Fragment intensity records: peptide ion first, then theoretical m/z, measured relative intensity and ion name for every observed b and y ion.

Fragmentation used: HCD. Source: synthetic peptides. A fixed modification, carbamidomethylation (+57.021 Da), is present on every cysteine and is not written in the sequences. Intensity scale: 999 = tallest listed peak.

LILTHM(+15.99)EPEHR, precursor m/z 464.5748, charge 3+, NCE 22
BEGIN PEAKS
mass=227.175;height=140 = b2
mass=269.640;height=10 = y4 2+
mass=312.178;height=20 = y2
mass=476.209;height=80 = y7 2+
mass=526.733;height=120 = y8 2+
mass=538.273;height=40 = y4
mass=583.275;height=999 = y9 2+
mass=639.817;height=150 = y10 2+
mass=814.351;height=10 = y6
END PEAKS

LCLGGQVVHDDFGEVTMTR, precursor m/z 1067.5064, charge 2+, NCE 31
BEGIN PEAKS
mass=175.119;height=140 = y1
mass=274.122;height=320 = b2
mass=276.167;height=70 = y2
mass=387.206;height=90 = b3
mass=407.207;height=60 = y3
mass=444.228;height=40 = b4
mass=508.255;height=100 = y4
mass=607.323;height=160 = y5
mass=629.308;height=120 = b6
mass=654.288;height=200 = y11 2+
mass=703.822;height=50 = y12 2+
mass=728.376;height=170 = b7
mass=753.356;height=50 = y13 2+
mass=793.387;height=150 = y7
mass=827.444;height=60 = b8
mass=845.896;height=110 = y15 2+
mass=874.407;height=170 = y16 2+
mass=930.949;height=230 = y17 2+
mass=940.456;height=360 = y8
mass=964.503;height=120 = b9
mass=1010.964;height=140 = y18 2+
mass=1055.483;height=310 = y9
mass=1170.510;height=310 = y10
mass=1194.557;height=50 = b11
mass=1307.568;height=999 = y11
mass=1406.637;height=629 = y12
mass=1505.705;height=290 = y13
mass=1527.690;height=50 = b14
mass=1626.758;height=40 = b15
mass=1747.807;height=100 = y16
END PEAKS

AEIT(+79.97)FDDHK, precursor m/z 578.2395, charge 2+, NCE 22
BEGIN PEAKS
mass=147.113;height=110 = y1
mass=201.087;height=699 = b2
mass=284.172;height=340 = y2
mass=314.171;height=230 = b3
mass=399.199;height=100 = y3
mass=478.200;height=999 = y7 2+
mass=514.226;height=360 = y4
mass=542.721;height=130 = y8 2+
mass=661.294;height=410 = y5
mass=842.308;height=480 = y6
mass=872.307;height=160 = b7
mass=955.392;height=330 = y7
mass=1009.366;height=100 = b8
END PEAKS

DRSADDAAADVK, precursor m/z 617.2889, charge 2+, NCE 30
BEGIN PEAKS
mass=147.113;height=310 = y1
mass=246.181;height=679 = y2
mass=361.208;height=90 = y3
mass=401.670;height=90 = b8 2+
mass=437.188;height=60 = b9 2+
mass=494.702;height=90 = b10 2+
mass=545.231;height=60 = b5
mass=559.775;height=320 = y11 2+
mass=574.320;height=120 = y6
mass=660.258;height=190 = b6
mass=689.346;height=70 = y7
mass=731.295;height=80 = b7
mass=802.333;height=90 = b8
mass=873.370;height=160 = b9
mass=988.397;height=999 = b10
mass=1087.465;height=210 = b11
END PEAKS

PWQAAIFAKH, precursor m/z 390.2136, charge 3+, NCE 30
BEGIN PEAKS
mass=156.077;height=999 = y1
mass=178.108;height=10 = y3 2+
mass=251.642;height=210 = y4 2+
mass=284.139;height=320 = b2
mass=284.172;height=170 = y2
mass=308.184;height=40 = y5 2+
mass=355.209;height=280 = y3
mass=412.198;height=819 = b3
mass=443.251;height=20 = y8 2+
mass=483.235;height=699 = b4
mass=502.277;height=529 = y4
mass=554.272;height=340 = b5
mass=615.361;height=100 = y5
mass=667.356;height=40 = b6
mass=686.398;height=20 = y6
mass=757.436;height=50 = y7
END PEAKS

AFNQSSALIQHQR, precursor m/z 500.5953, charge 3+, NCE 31
BEGIN PEAKS
mass=175.119;height=210 = y1
mass=219.113;height=430 = b2
mass=303.178;height=230 = y2
mass=333.156;height=70 = b3
mass=341.193;height=240 = y5 2+
mass=397.735;height=200 = y6 2+
mass=433.254;height=280 = y7 2+
mass=440.236;height=619 = y3
mass=476.770;height=420 = y8 2+
mass=520.286;height=969 = y9 2+
mass=568.295;height=939 = y4
mass=584.315;height=290 = y10 2+
mass=641.337;height=999 = y11 2+
mass=681.379;height=749 = y5
mass=794.463;height=350 = y6
mass=865.500;height=300 = y7
mass=952.532;height=460 = y8
mass=1039.564;height=529 = y9
END PEAKS

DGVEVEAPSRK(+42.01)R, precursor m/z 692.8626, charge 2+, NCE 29
BEGIN PEAKS
mass=175.119;height=70 = y1
mass=272.124;height=50 = b3
mass=345.224;height=20 = y2
mass=378.727;height=240 = y6 2+
mass=401.167;height=50 = b4
mass=492.783;height=160 = y8 2+
mass=500.235;height=20 = b5
mass=557.304;height=20 = y9 2+
mass=635.349;height=999 = y11 2+
mass=685.410;height=50 = y5
mass=756.448;height=20 = y6
mass=1210.606;height=40 = b11
END PEAKS